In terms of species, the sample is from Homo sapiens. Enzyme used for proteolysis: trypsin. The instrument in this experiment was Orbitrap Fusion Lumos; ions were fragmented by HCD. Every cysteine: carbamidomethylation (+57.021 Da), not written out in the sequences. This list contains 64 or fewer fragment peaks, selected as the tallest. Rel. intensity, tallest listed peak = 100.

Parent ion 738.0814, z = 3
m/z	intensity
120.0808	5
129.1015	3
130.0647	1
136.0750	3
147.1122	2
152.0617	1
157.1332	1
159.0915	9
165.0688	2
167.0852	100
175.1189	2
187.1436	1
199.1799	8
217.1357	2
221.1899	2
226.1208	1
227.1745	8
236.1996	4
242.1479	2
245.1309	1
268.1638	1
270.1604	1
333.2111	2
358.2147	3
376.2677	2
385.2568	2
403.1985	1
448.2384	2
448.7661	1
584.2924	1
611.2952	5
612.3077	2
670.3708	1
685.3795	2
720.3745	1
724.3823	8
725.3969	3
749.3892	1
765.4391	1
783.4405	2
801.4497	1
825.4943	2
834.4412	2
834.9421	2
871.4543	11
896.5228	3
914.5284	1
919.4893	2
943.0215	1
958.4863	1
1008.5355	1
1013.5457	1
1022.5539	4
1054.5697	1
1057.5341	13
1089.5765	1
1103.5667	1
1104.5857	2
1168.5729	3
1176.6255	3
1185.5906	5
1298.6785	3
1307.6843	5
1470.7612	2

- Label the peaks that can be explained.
  147.1122,y1 +K
333.2111,y3 +SV
448.2384,y4 +D
611.2952,y5 +Y
724.3823,y6 +I
871.4543,y7 +F
1057.5341,y8 +W
1185.5906,y9 +Q
1298.6785,y10 +L
1470.7612,y12 +TA
227.1745,b2 +II
358.2147,b3 +M
914.5284,b9
129.1015,y1-H2O
1168.5729,y9-NH3
584.2924,y9-H2O²⁺
834.4412,y14-NH3²⁺
919.4893,y16-NH3²⁺
825.4943,b8-H2O
896.5228,b9-H2O
199.1799,a2
403.1985,internal MIGT
120.0808,imm(F)
136.0750,imm(Y)
159.0915,imm(W)
834.9421,y14-NH3²⁺ iso1

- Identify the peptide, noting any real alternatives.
  IIMIGTLTALQWFIYDSVK
Probability: 90%

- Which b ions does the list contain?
  b2, b3 and b9.

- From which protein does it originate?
  Solute carrier family 25 member 3 (SLC25A3, Q00325), residues 319 to 337.

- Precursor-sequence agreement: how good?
  Referenced to the computed m/z of 738.0744, the error is +9.5 ppm.

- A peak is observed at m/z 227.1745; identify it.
  mz=227.1745; ion=b2; description=the first 2 residues (II), charge 1+